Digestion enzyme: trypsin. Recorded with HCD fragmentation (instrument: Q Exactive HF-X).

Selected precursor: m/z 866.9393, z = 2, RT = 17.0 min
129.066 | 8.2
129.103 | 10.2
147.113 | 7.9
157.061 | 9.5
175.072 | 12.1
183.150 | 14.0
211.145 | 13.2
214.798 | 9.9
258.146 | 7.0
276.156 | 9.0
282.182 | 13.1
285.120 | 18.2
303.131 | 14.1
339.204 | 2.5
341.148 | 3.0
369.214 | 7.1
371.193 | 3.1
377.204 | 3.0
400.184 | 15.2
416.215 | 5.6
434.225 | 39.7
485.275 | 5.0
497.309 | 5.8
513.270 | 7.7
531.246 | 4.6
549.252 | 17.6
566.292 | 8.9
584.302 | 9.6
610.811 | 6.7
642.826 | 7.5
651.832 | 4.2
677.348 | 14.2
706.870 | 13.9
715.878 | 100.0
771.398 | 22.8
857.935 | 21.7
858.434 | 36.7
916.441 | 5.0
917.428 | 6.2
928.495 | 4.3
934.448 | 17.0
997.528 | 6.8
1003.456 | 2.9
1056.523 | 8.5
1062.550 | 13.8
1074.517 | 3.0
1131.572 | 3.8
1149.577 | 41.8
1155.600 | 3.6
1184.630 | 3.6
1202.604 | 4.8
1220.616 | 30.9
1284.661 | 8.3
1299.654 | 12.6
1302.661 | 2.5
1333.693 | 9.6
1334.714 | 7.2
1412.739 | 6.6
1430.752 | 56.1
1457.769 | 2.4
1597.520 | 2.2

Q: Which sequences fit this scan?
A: SSQPLASKQEKDGTEK
Reliability: confident
Other possibilities: none

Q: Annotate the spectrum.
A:
y1-H2O 129.103
y1 147.113
b2-H2O 157.061
b2 175.072
PL-CO internal 183.150
PL internal 211.145
y2-H2O 258.146
y2 276.156
PLA internal 282.182
b3-H2O 285.120
b3 303.131
QPL internal 339.204
PLAS internal 369.214
y3 377.204
b4 400.184
y4-H2O 416.215
y4 434.225
a5 485.275
PLASK internal 497.309
b5 513.270
y5-H2O 531.246
y5 549.252
b6-H2O 566.292
b6 584.302
y11^2 610.811
y6 677.348
y13-H2O^2 706.870
y13^2 715.878
y14-NH3^2 771.398
precursor-H2O^2 857.935
precursor-NH3^2 858.434
y8-H2O 916.441
y8-NH3 917.428
y8 934.448
y9 1062.550
y10-H2O 1131.572
y10 1149.577
b11 1184.630
y11-H2O 1202.604
y11 1220.616
b12 1299.654
y12 1333.693
y13-H2O 1412.739
y13 1430.752

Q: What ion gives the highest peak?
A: m/z 715.878 is labelled y13^2, which refers to the last 13 residues (PLASKQEKDGTEK), charge 2+.

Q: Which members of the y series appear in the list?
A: y1, y2, y3, y4, y5, y6, y8, y9, y10, y11, y12 and y13.

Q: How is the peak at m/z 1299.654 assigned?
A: The ion b12 gives the peak at m/z 1299.654; it corresponds to the first 12 residues (SSQPLASKQEKD), charge 1+.